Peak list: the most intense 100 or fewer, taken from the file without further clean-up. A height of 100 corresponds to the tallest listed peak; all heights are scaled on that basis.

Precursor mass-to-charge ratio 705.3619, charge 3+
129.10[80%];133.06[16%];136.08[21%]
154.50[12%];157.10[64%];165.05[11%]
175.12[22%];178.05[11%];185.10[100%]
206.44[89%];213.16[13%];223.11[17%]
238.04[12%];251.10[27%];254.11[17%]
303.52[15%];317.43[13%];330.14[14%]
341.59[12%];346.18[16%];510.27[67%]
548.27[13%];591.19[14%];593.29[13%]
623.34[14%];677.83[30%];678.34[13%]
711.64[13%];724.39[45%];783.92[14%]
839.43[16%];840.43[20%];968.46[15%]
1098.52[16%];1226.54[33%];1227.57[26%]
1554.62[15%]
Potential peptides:
1. SPSYLVLKEEEDTITYAR	0.99
Theoretical neutral mass: 2113.0579 Da
Precursor error: +2.8 ppm
Bonds covered: 10 of 17
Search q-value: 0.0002
From protein: Small ribosomal subunit protein uS4 (rps4, P61993)
Neutral mass: 2113.064 Da
Order taken from the database: S1-Y4, V6-L7, T15-A17
Peak assignments: 175.12 = y(1) | 510.27 = y(4) | 623.34 = y(5) | 724.39 = y(6) | 839.43 = y(7) | 968.46 = y(8) | 1226.54 = y(10) | 677.83 = y(11)^2 | 783.92 = y(13)^2 | 840.43 = y(14)^2 | 548.27 = b(5) | 254.11 = b(3)-H2O | 157.10 = a(2) | 213.16 = internal-LV | 223.11 = internal-SY-CO | 251.10 = internal-SY | 136.08 = imm. Y

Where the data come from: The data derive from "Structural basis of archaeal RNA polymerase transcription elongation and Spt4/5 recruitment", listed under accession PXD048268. Taxon: Pyrococcus furiosus. Protease used: trypsin. These spectra were measured on Q Exactive HF.